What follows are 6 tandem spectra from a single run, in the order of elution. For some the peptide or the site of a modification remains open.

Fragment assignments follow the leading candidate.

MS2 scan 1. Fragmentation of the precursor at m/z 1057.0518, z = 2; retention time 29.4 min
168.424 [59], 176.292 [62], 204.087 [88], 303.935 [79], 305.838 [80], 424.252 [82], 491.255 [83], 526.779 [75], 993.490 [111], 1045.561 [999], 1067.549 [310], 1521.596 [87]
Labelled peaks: 1045.561 y10 | 1067.549 b9
Top hit: EQEAKREPVGNDVATILSR via the M+1 peak
How sure: 50%

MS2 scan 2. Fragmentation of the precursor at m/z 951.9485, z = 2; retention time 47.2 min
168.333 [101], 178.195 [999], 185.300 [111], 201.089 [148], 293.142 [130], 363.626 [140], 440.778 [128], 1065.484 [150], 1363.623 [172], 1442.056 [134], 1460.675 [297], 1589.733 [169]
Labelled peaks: 1363.623 y13 | 1460.675 y14 +P | 1589.733 y15 +E | 201.089 b2 +EA
Top hit: EALEPSGEN(+0.98)VIQNKESTG
How sure: 25%
Alternative assignments: EALEPSGENVIQN(+0.98)KESTG (25%)
Positional isomers that this scan does not fully resolve.

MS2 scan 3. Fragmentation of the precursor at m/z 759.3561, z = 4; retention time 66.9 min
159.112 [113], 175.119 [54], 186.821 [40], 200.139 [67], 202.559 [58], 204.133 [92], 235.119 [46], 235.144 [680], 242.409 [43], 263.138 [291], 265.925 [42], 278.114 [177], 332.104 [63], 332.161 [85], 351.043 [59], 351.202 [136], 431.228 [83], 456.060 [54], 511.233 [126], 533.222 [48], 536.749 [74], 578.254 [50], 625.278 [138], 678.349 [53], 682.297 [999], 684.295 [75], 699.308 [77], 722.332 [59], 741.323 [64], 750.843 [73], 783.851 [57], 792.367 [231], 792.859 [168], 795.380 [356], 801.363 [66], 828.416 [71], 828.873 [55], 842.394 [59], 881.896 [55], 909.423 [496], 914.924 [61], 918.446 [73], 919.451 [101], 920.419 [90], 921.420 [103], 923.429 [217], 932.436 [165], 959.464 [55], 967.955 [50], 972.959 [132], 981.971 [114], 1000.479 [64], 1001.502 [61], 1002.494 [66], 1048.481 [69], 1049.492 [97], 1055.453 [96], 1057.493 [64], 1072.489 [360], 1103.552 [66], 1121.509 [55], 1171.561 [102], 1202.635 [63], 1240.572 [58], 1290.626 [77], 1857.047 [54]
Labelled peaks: 204.133 y2 +GK | 351.202 y3 +F | 511.233 y4 +C(+57.02) | 625.278 y5 +N | 682.297 y6 +G | 795.380 y7 +I | 909.423 y8 +N | 1072.489 y9 +Y | 536.749 y9++ | 1171.561 y10 +V | 263.138 b2 +YV | 1000.479 b10 | 881.896 b17++ | 932.436 b18++ +T | 981.971 b19++ +V | 1055.453 y9-NH3 | 332.161 b3-H2O | 431.228 b4-H2O | 923.429 b18-H2O++ | 972.959 b19-H2O++ | 235.144 a2 | 235.119 int. HP | 278.114 int. YN | 332.104 int. GNC(+57.02)
Top hit: YVSVNGATAHPHIENDGTVYNIGNC(+57.02)FGK
How sure: 90%
Monoisotopic mass: 3033.4039 Da; Explained intensity: 63%; Cleavages seen: 12 of 27

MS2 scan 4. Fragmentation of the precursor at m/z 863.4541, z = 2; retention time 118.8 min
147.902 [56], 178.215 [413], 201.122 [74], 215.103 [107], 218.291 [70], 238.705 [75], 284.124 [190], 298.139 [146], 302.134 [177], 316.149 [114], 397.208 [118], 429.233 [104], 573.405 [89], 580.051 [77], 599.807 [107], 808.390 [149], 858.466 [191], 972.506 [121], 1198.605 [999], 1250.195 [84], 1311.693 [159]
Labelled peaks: 858.466 y7 | 972.506 y8 +N | 1198.605 y10 +PE | 599.807 y10++ | 1311.693 y11 +L | 215.103 b2 +VD | 302.134 b3 +S | 284.124 b3-H2O | 397.208 b4-H2O | 201.122 int. SL | 298.139 int. DSL-H2O | 316.149 int. DSL | 429.233 int. DSLL
Top hit: VDSLLPENPLQEPFK
How sure: 90%
Monoisotopic mass: 1724.8985 Da; Explained intensity: 72%; Cleavages seen: 6 of 14

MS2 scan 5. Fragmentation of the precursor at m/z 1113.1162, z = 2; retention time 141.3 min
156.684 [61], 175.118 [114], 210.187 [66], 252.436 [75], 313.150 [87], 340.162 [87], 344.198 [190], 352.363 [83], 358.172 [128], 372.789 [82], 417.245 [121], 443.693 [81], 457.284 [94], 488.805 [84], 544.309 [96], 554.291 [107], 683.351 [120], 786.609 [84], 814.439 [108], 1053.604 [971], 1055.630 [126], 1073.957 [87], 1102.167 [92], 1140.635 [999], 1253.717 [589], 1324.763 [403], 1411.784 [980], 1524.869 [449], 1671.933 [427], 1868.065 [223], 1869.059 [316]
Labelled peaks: 175.118 y1 +R | 417.245 y3 +LE | 1053.604 y9 | 1140.635 y10 +S | 1253.717 y11 +L | 1324.763 y12 +A | 1411.784 y13 +S | 1524.869 y14 +L | 1671.933 y15 +F | 1868.065 y17 +PV | 358.172 b5 | 554.291 b7 +PV | 814.439 b9 +FL | 340.162 b5-H2O | 683.351 b8-H2O | 313.150 int. AGSP | 344.198 int. PVF | 544.309 int. PVFLS | 1869.059 y17 isotope
Top hit: AAAGSPVFLSALSPLGQQLLER
How sure: 90%
Monoisotopic mass: 2224.2216 Da; Explained intensity: 87%; Cleavages seen: 10 of 21

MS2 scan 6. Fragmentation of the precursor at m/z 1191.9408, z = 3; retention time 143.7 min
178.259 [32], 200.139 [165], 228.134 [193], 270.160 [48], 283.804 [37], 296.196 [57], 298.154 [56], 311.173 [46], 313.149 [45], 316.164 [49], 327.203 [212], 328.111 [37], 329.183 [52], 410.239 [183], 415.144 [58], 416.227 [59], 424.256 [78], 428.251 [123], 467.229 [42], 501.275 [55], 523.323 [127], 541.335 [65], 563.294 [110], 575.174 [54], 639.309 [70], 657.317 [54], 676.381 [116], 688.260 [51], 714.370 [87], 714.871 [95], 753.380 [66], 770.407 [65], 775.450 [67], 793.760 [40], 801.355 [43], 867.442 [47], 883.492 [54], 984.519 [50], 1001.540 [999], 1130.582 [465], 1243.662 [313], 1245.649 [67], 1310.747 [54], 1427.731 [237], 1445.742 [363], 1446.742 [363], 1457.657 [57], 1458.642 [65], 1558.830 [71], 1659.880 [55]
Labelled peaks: 416.227 y4 | 563.294 y5 +F | 676.381 y6 +L | 775.450 y7 +V | 1001.540 y9 +PE | 501.275 y9++ | 1130.582 y10 +E | 1243.662 y11 +L | 1445.742 y12 +W(+15.99) | 1558.830 y13 +I | 1659.880 y14 +T | 228.134 b2 +NL | 327.203 b3 +V | 428.251 b4 +T | 541.335 b5 +L | 1310.747 b13 | 984.519 y9-NH3 | 1427.731 y12-H2O | 714.370 y12-H2O++ | 714.871 y12-NH3++ | 410.239 b4-H2O | 523.323 b5-H2O | 200.139 a2 | 313.149 int. PNT | 316.164 int. IW(+15.99) | 1446.742 y12 isotope
Top hit: NLVTLPNTTATAILC(+57.02)SDETIW(+15.99)LEPEVLFSGPR
How sure: 40%

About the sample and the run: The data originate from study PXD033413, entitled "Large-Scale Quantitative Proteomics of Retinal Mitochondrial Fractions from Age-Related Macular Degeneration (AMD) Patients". Sample species: Homo sapiens. Sample conditions: material: retinal pigment epithelium, organelle-enriched fraction; clinical group: early AMD (Minnesota Grading System stage 2). Peptides were produced with trypsin as the protease. The mass spectrometer was Orbitrap Fusion Lumos.